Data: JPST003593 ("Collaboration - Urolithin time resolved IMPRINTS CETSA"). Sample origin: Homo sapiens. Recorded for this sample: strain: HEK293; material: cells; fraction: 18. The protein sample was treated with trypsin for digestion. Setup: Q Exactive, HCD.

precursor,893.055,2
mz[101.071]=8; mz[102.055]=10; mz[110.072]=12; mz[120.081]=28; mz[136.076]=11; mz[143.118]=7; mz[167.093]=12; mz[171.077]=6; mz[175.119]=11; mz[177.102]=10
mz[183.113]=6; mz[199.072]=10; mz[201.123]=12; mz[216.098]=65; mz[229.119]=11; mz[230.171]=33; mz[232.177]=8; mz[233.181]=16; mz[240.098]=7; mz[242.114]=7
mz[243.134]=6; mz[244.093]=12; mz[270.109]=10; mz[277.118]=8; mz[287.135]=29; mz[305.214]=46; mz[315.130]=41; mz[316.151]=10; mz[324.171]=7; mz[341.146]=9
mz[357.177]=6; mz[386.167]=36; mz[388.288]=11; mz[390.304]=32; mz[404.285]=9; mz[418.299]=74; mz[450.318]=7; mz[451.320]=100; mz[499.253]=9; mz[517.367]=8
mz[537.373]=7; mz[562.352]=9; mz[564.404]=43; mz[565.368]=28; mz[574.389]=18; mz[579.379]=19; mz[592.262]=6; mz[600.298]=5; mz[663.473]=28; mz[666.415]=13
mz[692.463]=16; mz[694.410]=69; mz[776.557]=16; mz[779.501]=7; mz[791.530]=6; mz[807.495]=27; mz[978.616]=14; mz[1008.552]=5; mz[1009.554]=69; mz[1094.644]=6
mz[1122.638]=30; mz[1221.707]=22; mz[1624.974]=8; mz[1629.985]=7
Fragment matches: y1 +K[+304.2071] (451.320), y2 +I (564.404), y3 +V (663.473), y4 +I (776.557), y6 +SD (978.616), b1 +[+304.2071]-L (418.299), b2 +F (565.368), b3 +E (694.410), b4 +I (807.495), b6 +SD (1009.554), b7 +I (1122.638), b8 +V (1221.707), a1 (390.304), a2 (537.373), a3 (666.415), a4 (779.501), a7 (1094.644), internal IS-H2O (183.113), internal IS (201.123), internal DI (229.119), internal EI (243.134), internal FE (277.118), internal ISD (316.151), E immonium (102.055), F immonium (120.081), cleaved tag (305.214)
Assignment: [+304.2071]-LFEISDIVIK[+304.2071], 99%
Modified residues: a TMTpro tag on the N-terminus and a TMTpro tag on K10
Share of listed intensity explained: 58%
Backbone bonds with an ion: 8 of 9
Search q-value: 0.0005
Protein: Phenylalanine--tRNA ligase beta subunit (FARSB, Q9NSD9)
Organism: Homo sapiens
Neutral mass: 1784.095 Da
Residues whose order the peaks leave open: S5-D6